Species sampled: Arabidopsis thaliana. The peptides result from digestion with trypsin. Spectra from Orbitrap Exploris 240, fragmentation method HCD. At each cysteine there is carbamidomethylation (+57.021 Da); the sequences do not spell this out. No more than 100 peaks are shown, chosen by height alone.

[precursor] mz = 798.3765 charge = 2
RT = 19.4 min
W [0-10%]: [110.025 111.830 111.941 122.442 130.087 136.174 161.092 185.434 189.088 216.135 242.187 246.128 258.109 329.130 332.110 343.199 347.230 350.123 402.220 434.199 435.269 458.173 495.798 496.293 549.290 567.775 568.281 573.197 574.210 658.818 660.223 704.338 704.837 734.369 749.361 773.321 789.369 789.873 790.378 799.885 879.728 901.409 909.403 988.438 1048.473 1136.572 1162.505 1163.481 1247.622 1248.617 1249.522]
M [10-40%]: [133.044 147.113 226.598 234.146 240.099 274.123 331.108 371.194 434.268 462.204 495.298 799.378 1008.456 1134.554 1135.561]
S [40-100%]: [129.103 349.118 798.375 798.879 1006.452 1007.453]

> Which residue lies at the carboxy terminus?
The residue is lysine (K).

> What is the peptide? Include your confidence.
STCIKPCAEDSLSK, 99%

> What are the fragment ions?
* 129.103 = y1-H2O+
* 130.087 = y1-NH3+
* 133.044 = imm C(cam)
* 147.113 = y1+
* 161.092 = a2+
* 189.088 = b2+
* 216.135 = y2-H2O+
* 234.146 = y2+
* 242.187 = IK internal
* 246.128 = CI-CO internal
* 274.123 = CI internal
* 329.130 = PCA internal
* 331.108 = b3-H2O+
* 332.110 = EDS internal
* 347.230 = y3+
* 349.118 = b3+
* 350.123 = b3+ isotope
* 402.220 = CIK internal
* 434.268 = y4+
* 435.269 = y4+ isotope
* 458.173 = PCAE internal
* 462.204 = b4+
* 549.290 = y5+
* 567.775 = y10++
* 568.281 = y10++ isotope
* 573.197 = PCAED internal
* 704.338 = y12++
* 704.837 = y12++ isotope
* 749.361 = y7+
* 789.369 = parent-H2O++
* 789.873 = parent-H2O++ isotope
* 790.378 = parent-H2O++ 2nd isotope
* 798.375 = parent++
* 798.879 = parent++ isotope
* 799.378 = parent++ 2nd isotope
* 799.885 = parent++ 3rd isotope
* 909.403 = y8+
* 988.438 = y9-H2O+
* 1006.452 = y9+
* 1007.453 = y9+ isotope
* 1008.456 = y9+ 2nd isotope
* 1134.554 = y10+
* 1135.561 = y10+ isotope
* 1136.572 = y10+ 2nd isotope
* 1162.505 = b10+
* 1247.622 = y11+
* 1248.617 = y11+ isotope
* 1249.522 = b11+

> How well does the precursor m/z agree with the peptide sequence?
The computed m/z is 798.3738; the error is therefore +3.4 ppm.

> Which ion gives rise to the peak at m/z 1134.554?
What appears at m/z 1134.554 is y10+, namely the last 10 residues (KPCAEDSLSK), charge 1+.

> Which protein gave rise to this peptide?
Fructokinase-like 2, chloroplastic (FLN2, F4I0K2), residues 320 to 333; number of other genes with the same peptide: 3.